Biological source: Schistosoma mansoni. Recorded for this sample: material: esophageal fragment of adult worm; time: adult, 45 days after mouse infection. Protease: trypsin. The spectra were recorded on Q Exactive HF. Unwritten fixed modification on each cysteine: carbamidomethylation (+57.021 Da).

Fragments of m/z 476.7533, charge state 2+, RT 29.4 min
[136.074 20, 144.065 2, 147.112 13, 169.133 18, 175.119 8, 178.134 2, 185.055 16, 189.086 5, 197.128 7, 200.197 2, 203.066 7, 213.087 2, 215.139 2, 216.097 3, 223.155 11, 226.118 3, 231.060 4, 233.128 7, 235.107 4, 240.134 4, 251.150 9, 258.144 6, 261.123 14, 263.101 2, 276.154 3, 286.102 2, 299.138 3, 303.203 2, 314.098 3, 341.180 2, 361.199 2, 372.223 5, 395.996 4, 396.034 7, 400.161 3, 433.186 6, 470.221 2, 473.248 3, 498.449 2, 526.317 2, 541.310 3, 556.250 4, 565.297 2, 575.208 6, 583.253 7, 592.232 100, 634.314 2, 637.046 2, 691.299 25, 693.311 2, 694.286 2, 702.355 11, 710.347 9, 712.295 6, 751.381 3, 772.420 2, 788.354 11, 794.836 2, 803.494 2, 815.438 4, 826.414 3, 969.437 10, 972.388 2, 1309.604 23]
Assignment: HLHFDGVK
Conf.: 0.90
Modifications: none; Molecular formula: C44H65N13O11; Precursor error: -0.6 ppm; Explained intensity: 11%; Backbone bonds with an ion: 5 of 7; Protein: Alpha-1,4 glucan phosphorylase (A0A3Q0KNL7); Neutral mass: 951.492 Da
Assignments:
[136.074 20 (?), 144.065 2 (?), 147.112 13 (y1), 169.133 18 (?), 175.119 8 (?), 178.134 2 (?), 185.055 16 (?), 189.086 5 (?), 197.128 7 (?), 200.197 2 (?), 203.066 7 (?), 213.087 2 (?), 215.139 2 (?), 216.097 3 (?), 223.155 11 (a2), 226.118 3 (?), 231.060 4 (?), 233.128 7 (?), 235.107 4 (?), 240.134 4 (?), 251.150 9 (b2), 258.144 6 (?), 261.123 14 (?), 263.101 2 (?), 276.154 3 (?), 286.102 2 (?), 299.138 3 (?), 303.203 2 (y3), 314.098 3 (?), 341.180 2 (?), 361.199 2 (?), 372.223 5 (?), 395.996 4 (?), 396.034 7 (?), 400.161 3 (?), 433.186 6 (?), 470.221 2 (?), 473.248 3 (?), 498.449 2 (?), 526.317 2 (?), 541.310 3 (?), 556.250 4 (?), 565.297 2 (y5), 575.208 6 (?), 583.253 7 (?), 592.232 100 (?), 634.314 2 (?), 637.046 2 (?), 691.299 25 (?), 693.311 2 (?), 694.286 2 (?), 702.355 11 (y6), 710.347 9 (?), 712.295 6 (?), 751.381 3 (?), 772.420 2 (?), 788.354 11 (?), 794.836 2 (?), 803.494 2 (?), 815.438 4 (y7), 826.414 3 (?), 969.437 10 (?), 972.388 2 (?), 1309.604 23 (?)]
Likely interfering peptide: FDDTNPDKEKECFEK/4 at m/z 476.21, with b2 263.10, y2 276.15, y4 583.25, y5 712.30, y7 969.44, y10 1309.60